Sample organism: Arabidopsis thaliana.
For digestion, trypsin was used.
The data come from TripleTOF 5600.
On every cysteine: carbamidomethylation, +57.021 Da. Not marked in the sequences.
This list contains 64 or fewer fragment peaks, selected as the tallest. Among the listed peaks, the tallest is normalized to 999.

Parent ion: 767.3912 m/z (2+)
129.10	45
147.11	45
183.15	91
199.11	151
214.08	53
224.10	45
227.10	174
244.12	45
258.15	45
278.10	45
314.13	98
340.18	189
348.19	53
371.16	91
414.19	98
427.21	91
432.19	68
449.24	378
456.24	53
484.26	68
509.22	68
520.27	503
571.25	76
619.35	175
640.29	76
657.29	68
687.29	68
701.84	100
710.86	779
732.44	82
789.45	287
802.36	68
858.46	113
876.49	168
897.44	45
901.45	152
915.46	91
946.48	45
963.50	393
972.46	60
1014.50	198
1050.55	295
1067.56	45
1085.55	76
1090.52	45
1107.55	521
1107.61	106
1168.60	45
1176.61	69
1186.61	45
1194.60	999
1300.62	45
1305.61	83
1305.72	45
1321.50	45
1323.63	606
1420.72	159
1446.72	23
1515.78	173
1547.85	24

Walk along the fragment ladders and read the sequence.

Precursor record: m/z 767.3912 | charge 2+ | neutral mass 1532.768 Da.

Start at 19.018 (water plus a proton) and follow the y series from the C-terminus:
y1 147.11: +128.09 = K
y3 348.19: +201.08 = a gap that could be N + S
y4 449.24: +101.05 = T
y5 520.27: +71.03 = A
y6 619.35: +99.08 = V
y7 732.44: +113.09 = L/I
y8 789.45: +57.01 = G
y9 876.49: +87.04 = S
y11 1050.55: +174.06 = possibly S + S
y13 1194.60: +144.05 = a gap that could be G + S
y14 1323.63: +129.03 = E
From the last y ion up to MH+: 210.15 = a gap that could be L/I + P

The b ions, taken from the N-terminus, build up from a proton (1.007):
b? 340.18: +339.17 = a gap, not read here
b? 802.36: +462.18 = a gap, not read here
b? 915.46: +113.10 = L/I
b? 1085.55: +170.09 = a gap that could be A + V, or G + L/I
b? 1186.61: +101.06 = T
Between the last b ion and the whole peptide (MH+ - H2O): 329.15 = a gap, not read here

What the steps support is [gap 210.15]E[gap 144.05][gap 174.06]SGLVAT[gap 201.08]K; they leave the rest open. L stands for leucine or isoleucine, which have the same mass.

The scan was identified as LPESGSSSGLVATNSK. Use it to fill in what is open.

LP weighs 210.137, for the gap of 210.15.
SG weighs 144.053, for the gap of 144.05.
SS weighs 174.064, for the gap of 174.06.
NS weighs 201.075, for the gap of 201.08.
The whole peptide comes to 1532.768 Da, against 1532.768 measured.

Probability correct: 0.99
Assignments: y1 147.11, a2 183.15, internal PE-CO 199.11, internal PE 227.10, internal SGL 258.15, b3 340.18, y3 348.19, y4 449.24, y5 520.27, y6 619.35, b7-H2O 640.29, y15-H2O++ 701.84, y15++ 710.86, y7 732.44, y8 789.45, b9 802.36, y9-H2O 858.46, y9 876.49, b10-H2O 897.44, b10 915.46, y10-NH3 946.48, y10 963.50, b11 1014.50, y11 1050.55, b12-H2O 1067.56, b12 1085.55, y12-NH3 1090.52, y12 1107.55, b13-H2O 1168.60, y13-H2O 1176.61, b13 1186.61, y13 1194.60, b14 1300.62, y14-H2O 1305.61, y14 1323.63, y15 1420.72